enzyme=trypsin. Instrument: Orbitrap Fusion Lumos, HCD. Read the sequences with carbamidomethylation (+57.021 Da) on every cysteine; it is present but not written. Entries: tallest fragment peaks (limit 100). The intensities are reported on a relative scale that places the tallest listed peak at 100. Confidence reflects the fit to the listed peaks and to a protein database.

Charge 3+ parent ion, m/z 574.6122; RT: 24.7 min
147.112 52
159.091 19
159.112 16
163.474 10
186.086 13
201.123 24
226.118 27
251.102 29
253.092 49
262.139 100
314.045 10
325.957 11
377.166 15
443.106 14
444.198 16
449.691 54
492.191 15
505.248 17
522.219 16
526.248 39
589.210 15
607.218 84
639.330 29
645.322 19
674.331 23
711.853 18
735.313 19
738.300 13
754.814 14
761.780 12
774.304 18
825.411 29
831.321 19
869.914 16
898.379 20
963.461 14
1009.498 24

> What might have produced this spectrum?
ANNNGKNPSWLSYEK
How sure: 99%

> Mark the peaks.
y1 = 147.11 | y4 = 526.25 | y5 = 639.33 | y6 = 825.41 | y8 = 1009.50 | imm W = 159.09 | y12^2 = 711.85 | y8^2 = 505.25 | b2 = 186.09

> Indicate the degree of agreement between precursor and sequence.
The expected m/z is 574.6129, making the error -1.2 ppm.

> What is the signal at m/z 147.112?
m/z 147.112: y1, the last residue (K), charge 1+.